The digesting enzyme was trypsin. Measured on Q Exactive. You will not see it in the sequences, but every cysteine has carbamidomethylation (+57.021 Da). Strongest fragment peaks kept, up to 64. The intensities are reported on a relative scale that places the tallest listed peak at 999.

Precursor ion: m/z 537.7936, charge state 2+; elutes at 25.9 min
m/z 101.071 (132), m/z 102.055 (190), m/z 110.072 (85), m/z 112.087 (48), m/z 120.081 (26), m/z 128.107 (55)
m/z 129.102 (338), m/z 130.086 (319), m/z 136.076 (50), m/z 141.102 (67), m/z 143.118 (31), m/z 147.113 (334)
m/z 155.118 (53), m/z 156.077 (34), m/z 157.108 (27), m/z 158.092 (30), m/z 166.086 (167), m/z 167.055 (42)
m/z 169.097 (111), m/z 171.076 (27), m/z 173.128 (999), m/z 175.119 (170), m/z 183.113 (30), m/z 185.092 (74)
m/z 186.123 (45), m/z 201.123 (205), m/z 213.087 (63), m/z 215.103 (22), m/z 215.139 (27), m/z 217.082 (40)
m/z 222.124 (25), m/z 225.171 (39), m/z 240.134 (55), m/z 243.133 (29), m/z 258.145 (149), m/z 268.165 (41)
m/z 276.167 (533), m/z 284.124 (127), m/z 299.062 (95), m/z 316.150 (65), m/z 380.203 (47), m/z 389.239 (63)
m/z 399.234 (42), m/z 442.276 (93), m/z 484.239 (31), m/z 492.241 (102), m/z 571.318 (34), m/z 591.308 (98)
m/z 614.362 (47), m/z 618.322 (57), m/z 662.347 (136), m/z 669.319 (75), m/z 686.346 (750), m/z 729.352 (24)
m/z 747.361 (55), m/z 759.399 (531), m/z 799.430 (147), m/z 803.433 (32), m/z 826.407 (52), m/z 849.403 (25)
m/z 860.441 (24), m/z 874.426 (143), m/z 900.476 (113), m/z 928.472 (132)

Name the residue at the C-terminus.
K = lysine.

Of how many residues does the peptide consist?
9 residues in total.

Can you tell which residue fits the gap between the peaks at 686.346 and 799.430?
Subtraction gives 113.084, which matches the residue mass of leucine or isoleucine (L/I) (113.084).

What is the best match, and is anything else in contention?
RLETADLEK
How sure: almost certain

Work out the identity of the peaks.
147.113 [y1+ +K], 389.239 [y3+ +LE], 399.234 [b3+ +RLE], 571.318 [b5+ +TA], 686.346 [b6+ +D], 799.430 [b7+ +L], 928.472 [b8+ +E], 129.102 [y1-H2O+], 130.086 [y1-NH3+], 258.145 [y2-H2O+], 669.319 [b6-NH3+], 900.476 [a8+], 102.055 [Imm-E], 112.087 [Imm-R-NH3]

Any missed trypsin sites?
Uncut after R1; total 1.